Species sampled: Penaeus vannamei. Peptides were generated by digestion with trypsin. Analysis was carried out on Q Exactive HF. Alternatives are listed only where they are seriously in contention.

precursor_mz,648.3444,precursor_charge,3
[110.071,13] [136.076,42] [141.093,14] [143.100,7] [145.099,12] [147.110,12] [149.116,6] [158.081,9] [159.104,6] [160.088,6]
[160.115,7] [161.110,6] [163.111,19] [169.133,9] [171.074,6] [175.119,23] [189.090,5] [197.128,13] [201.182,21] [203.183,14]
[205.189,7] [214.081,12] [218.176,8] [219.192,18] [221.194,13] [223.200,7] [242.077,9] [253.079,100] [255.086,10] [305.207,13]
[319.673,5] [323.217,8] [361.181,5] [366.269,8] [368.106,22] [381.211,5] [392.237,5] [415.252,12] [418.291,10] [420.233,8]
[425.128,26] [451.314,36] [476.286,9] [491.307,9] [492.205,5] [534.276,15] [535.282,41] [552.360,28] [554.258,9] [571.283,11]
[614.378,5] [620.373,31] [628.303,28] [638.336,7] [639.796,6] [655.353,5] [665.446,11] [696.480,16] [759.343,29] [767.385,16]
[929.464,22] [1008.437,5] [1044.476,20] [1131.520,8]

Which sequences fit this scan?
(+304.21)-SVM(+15.99)EYSNFLTK(+304.21), 0.90

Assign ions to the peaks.
451.314 [y1 +K(+304.21)], 552.360 [y2 +T], 665.446 [y3 +L], 392.237 [b1 +(+304.21)-S], 491.307 [b2 +V], 638.336 [b3 +M(+15.99)], 767.385 [b4 +E], 1131.520 [b7 +YSN], 136.076 [imm(Y)], 305.207 [tag ion]